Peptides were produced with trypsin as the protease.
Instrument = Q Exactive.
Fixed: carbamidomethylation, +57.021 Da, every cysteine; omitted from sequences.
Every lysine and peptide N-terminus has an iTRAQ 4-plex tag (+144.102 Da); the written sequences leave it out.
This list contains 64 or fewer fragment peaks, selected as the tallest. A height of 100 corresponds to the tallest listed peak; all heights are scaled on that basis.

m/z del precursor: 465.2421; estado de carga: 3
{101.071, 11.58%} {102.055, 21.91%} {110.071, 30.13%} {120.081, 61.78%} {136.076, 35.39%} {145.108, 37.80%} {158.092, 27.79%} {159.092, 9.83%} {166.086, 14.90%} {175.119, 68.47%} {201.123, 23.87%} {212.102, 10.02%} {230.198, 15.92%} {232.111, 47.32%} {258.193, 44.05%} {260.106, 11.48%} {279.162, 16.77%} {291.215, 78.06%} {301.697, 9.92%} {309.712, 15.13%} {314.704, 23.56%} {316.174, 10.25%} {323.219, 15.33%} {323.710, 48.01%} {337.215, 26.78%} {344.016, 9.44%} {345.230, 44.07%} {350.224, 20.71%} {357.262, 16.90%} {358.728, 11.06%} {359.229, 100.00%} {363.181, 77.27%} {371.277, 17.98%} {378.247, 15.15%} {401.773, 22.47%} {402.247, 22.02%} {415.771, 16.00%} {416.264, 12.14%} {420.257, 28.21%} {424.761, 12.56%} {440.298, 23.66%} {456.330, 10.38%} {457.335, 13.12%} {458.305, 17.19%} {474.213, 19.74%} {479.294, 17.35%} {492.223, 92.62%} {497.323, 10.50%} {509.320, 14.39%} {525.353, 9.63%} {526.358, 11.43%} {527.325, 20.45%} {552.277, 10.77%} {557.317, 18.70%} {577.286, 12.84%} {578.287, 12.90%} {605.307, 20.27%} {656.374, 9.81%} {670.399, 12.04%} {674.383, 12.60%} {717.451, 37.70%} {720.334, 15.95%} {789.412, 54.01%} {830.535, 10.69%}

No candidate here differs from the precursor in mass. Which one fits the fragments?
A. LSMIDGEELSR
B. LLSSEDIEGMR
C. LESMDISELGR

B fits best. b and y ions matched: 3 for A, 10 for B and 7 for C.

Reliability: 99%
Peaks accounted for:
- 175.119: y1
- 363.181: y3
- 492.223: y4
- 605.307: y5
- 720.334: y6
- 258.193: b1
- 371.277: b2
- 458.305: b3
- 674.383: b5
- 789.412: b6
- 158.092: y1-NH3
- 474.213: y4-H2O
- 440.298: b3-H2O
- 527.325: b4-H2O
- 656.374: b5-H2O
- 230.198: a1
- 102.055: E immonium
- 145.108: tag ion